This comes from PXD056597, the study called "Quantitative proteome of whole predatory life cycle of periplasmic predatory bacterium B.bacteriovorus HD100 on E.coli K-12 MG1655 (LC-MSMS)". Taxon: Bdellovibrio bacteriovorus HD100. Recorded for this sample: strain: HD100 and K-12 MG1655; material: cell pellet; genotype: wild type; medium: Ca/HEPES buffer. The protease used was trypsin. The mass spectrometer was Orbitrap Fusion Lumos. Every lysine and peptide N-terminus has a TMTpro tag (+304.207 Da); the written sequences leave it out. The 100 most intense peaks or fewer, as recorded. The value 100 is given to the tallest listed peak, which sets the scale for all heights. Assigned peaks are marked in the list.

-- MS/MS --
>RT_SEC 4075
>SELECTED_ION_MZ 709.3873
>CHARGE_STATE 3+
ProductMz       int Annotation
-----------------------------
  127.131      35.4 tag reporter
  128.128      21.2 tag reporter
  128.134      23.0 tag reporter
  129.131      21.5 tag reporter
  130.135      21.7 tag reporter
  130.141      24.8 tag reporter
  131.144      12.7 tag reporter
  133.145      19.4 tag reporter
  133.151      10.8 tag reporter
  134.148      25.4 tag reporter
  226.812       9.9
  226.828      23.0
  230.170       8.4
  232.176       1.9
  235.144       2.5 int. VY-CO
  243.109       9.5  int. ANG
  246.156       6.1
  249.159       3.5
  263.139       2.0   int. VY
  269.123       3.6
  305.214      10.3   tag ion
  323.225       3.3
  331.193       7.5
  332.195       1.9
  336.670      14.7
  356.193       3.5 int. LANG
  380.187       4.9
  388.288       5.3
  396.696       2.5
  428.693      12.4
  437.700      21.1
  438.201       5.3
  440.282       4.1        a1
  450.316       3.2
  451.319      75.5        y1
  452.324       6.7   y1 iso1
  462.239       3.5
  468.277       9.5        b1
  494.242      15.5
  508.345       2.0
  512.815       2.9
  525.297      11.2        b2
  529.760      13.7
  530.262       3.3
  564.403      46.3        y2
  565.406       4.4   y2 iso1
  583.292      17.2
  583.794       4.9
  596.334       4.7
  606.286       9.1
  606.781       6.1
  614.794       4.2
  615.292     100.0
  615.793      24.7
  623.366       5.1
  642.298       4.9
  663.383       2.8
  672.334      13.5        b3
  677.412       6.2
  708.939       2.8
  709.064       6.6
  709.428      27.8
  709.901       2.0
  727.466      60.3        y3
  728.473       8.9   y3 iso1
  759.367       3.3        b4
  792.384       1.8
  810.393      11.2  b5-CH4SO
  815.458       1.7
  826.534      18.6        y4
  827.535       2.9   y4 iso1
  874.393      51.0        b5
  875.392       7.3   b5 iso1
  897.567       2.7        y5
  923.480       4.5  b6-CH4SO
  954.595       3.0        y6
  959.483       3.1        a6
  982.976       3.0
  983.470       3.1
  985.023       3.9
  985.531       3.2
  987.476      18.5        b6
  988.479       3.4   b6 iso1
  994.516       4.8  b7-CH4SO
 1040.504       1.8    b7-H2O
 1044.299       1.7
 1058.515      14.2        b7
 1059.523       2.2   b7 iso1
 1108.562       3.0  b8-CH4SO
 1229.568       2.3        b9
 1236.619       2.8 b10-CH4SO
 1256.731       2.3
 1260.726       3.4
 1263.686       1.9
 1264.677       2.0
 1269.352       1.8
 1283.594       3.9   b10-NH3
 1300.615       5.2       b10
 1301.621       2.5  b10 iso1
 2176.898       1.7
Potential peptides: {"YGM(+15.99)SDLANGAVYIK": "near certain, 99%"}
PTMs: oxidation on M3 | Theoretical neutral mass: 2125.1375 Da | Precursor mass error: +1.2 ppm | Matched intensity: 60% | Organism: Bdellovibrio bacteriovorus | Neutral mass: 2125.140 Da